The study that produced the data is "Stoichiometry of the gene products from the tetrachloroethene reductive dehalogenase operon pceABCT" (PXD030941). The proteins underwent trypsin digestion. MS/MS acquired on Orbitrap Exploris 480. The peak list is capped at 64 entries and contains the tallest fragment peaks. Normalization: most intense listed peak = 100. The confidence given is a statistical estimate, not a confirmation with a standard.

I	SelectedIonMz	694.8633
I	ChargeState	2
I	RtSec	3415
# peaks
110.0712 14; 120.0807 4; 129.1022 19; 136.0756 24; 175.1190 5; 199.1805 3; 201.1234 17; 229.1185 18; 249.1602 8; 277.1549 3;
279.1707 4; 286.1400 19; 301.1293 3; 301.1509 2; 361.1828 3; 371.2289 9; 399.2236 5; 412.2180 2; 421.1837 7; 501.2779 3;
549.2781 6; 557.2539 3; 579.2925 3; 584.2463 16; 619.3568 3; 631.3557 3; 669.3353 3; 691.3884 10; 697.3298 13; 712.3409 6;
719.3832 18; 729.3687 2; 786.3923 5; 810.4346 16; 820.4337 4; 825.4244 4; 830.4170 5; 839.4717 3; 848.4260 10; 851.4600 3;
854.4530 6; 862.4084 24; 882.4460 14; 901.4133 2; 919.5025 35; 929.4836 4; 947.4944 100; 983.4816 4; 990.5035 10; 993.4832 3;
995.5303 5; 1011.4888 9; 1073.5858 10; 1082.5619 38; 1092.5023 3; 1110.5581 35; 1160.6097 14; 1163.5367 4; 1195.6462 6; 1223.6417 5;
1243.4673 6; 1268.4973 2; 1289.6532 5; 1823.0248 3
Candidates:
#1 VEGLKPGEHYIF, probability 0.99
Explained intensity: 71% | Cleavages seen: 9 of 11 | Measured neutral mass: 1387.712 Da | Residues the ladder does not order: P6-E8
Identified fragments:
947.4944,b9
1082.5619,a10
919.5025,a9
1110.5581,b10
136.0756,immonium Y
862.4084,y7
286.1400,b3
229.1185,b2
201.1234,a2
810.4346,b8
584.2463,internal PGEHY
1160.6097,y10
110.0712,immonium H
697.3298,internal PGEHYI
990.5035,y8
371.2289,a4
249.1602,internal YI-CO
421.1837,internal PGEH
1195.6462,a11
1289.6532,y11
1223.6417,b11
399.2236,b4
929.4836,b9-H2O
279.1707,y2
120.0807,immonium F
277.1549,internal YI
579.2925,y4
301.1293,internal HY
412.2180,internal KPGE